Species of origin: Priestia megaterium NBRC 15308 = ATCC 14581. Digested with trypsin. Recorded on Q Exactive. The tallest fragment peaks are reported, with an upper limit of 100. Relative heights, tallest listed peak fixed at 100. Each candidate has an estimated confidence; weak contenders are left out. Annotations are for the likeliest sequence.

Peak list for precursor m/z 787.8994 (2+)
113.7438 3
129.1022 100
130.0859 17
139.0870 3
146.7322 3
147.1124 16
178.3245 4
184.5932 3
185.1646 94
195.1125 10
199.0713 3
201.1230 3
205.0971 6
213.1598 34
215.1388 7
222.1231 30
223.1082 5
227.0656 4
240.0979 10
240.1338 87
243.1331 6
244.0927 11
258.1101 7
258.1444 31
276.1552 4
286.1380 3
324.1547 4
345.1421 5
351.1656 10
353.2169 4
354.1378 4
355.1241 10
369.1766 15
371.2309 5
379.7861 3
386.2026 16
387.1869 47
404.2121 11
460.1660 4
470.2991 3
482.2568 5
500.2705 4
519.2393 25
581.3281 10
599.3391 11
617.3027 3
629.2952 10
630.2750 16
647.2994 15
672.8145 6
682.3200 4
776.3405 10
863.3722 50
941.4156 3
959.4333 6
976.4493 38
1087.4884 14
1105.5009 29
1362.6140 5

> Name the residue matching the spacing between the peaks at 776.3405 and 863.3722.
That is a gap of 87.0317, so it matches serine (S) (residue mass 87.0320).

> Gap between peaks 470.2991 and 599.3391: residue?
The spacing comes out at 129.0400. That corresponds to glutamate (E), residue mass 129.0426.

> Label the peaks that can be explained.
129.1022 y1-H2O, 130.0859 y1-NH3, 147.1124 y1, 185.1646 a2, 201.1230 int. LS, 213.1598 b2, 215.1388 int. IE-CO, 240.0979 int. EQ-H2O, 243.1331 int. IE, 244.0927 int. QD, 258.1101 int. EQ, 258.1444 y2-H2O, 276.1552 y2, 345.1421 int. SEQ, 353.2169 int. IEK-H2O, 371.2309 int. IEK, 386.2026 y3-H2O, 387.1869 y3-NH3, 404.2121 y3, 460.1660 int. SEQD, 470.2991 b4, 500.2705 int. IEKE, 519.2393 y4, 581.3281 b5-H2O, 599.3391 b5, 617.3027 y10 2+, 629.2952 y5-H2O, 630.2750 y5-NH3, 647.2994 y5, 672.8145 y11-H2O 2+, 776.3405 y6, 863.3722 y7, 959.4333 y8-NH3, 976.4493 y8, 1087.4884 y9-H2O, 1105.5009 y9

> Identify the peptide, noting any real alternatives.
{"VIEKELSEQDQEK": "99%"}

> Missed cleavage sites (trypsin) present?
Missed cleavages: 1; C-terminal to K4.

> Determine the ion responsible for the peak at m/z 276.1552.
m/z 276.1552 is due to y2, that is, the last 2 residues (EK), charge 1+.

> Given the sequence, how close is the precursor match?
Calculation gives m/z 787.8990, hence an error of +0.5 ppm.

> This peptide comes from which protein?
ATP synthase subunit b (atpF, A0A0B6AWE3), residues 140 to 152.